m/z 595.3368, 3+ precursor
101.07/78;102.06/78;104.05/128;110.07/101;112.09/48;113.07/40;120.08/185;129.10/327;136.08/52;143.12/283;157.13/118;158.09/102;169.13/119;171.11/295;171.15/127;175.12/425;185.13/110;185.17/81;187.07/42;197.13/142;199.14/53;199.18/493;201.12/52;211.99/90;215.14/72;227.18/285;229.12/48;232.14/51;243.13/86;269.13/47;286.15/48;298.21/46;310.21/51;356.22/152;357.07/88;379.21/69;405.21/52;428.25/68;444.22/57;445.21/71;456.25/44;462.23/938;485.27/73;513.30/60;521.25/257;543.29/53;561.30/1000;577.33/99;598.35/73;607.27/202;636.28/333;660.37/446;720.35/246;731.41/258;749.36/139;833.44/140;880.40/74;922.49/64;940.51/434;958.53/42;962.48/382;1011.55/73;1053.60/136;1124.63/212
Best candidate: LGEGVKELGGLAVVGTER [very high, 99%]
Mods: none
Theoretical neutral mass: 1782.9840 Da
Mass error: +2.6 ppm
Intensity explained: 54%
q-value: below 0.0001
Source protein: Protein translocase subunit SecA (secA, P28366)
Organism: Bacillus subtilis
Precursor neutral mass: 1782.989 Da
Fragment matches: 102.06 imm(E), 112.09 imm(R-17), 143.12 a2, 157.13 internal-LA-28, 158.09 y1-17, 171.11 b2, 171.15 internal-VV-28, 175.12 y1, 185.13 internal-LA, 187.07 internal-GE, 199.14 internal-VV, 215.14 internal-EL-28, 243.13 internal-EL, 286.15 y2-18, 405.21 y3, 428.25 a5, 444.22 y4-18, 445.21 y4-17, 456.25 b5, 462.23 y4, 543.29 y5-18, 561.30 y5, 660.37 y6, 731.41 y7, 922.49 b10-18, 940.51 b10, 958.53 y10, 1053.60 b11, 1124.63 b12

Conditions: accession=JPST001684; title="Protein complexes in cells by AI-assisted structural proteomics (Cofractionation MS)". The biological material was derived from Bacillus subtilis subsp. subtilis str. 168. The sample: strain: 168. The peptides result from digestion with trypsin. Instrument for these spectra: Q Exactive.